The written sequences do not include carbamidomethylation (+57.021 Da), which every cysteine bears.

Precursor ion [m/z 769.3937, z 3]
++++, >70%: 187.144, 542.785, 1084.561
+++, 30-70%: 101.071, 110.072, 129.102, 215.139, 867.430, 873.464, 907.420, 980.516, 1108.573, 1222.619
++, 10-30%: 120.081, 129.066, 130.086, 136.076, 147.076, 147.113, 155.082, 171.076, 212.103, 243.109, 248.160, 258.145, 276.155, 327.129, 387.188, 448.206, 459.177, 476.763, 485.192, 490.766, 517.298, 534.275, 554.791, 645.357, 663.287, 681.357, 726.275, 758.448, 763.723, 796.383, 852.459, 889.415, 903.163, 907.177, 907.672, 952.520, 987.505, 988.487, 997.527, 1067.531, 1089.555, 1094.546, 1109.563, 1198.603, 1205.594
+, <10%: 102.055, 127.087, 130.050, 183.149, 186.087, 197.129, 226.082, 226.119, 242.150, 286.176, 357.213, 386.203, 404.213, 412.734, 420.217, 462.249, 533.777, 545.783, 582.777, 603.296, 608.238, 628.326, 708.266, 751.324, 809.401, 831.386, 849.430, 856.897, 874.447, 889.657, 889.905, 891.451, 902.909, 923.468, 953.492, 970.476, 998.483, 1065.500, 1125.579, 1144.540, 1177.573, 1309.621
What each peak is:
147.113	y1 +K
276.155	y2 +E
404.213	y3 +Q
517.298	y4 +L
645.357	y5 +Q
873.464	y7 +DI
987.505	y8 +N
1084.561	y9 +P
542.785	y9 2+
1198.603	y10 +N
891.451	y15 2+
1089.555	y19 2+
129.066	b2 +GA
186.087	b3 +G
867.430	b9
980.516	b10 +I
490.766	b10 2+
1108.573	b11 +Q
554.791	b11 2+
1222.619	b12 +N
129.102	y1-H2O
130.086	y1-NH3
258.145	y2-H2O
386.203	y3-H2O
387.188	y3-NH3
628.326	y5-NH3
970.476	y8-NH3
1067.531	y9-NH3
533.777	y9-H2O 2+
534.275	y9-NH3 2+
545.783	b11-H2O 2+
1205.594	b12-NH3
603.296	b12-NH3 2+
101.071	a2
952.520	a10
763.723	prec-NH3 3+
127.087	int GP-CO
155.082	int GP
212.103	int NP
226.119	int AGP
242.150	int IQ
243.109	int QN
327.129	int PND
681.357	int PNDIQL
102.055	Imm-E
Matches: {"GAGPEIRDAIQNPNDIQLQEK": "firm, 99%"}
Matched intensity: 57%
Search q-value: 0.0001
Source protein: CYFIP-related Rac1 interactor A (CYRIA, Q9H0Q0)
Position in protein: 57-77
Taxon: Homo sapiens
Observed mass: 2305.159 Da
Residues whose order the peaks leave open: G1-A2, P4-I6, R7-A9, D15-I16

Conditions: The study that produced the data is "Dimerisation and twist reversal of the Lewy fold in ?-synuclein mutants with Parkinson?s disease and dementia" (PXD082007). The sample comes from Homo sapiens. Experimental condition: material: brain; extract: sarkosyl-insoluble fraction; method: label-free LC-MS/MS, Q Exactive Plus. The proteins had been digested by trypsin. The method of fragmentation was HCD.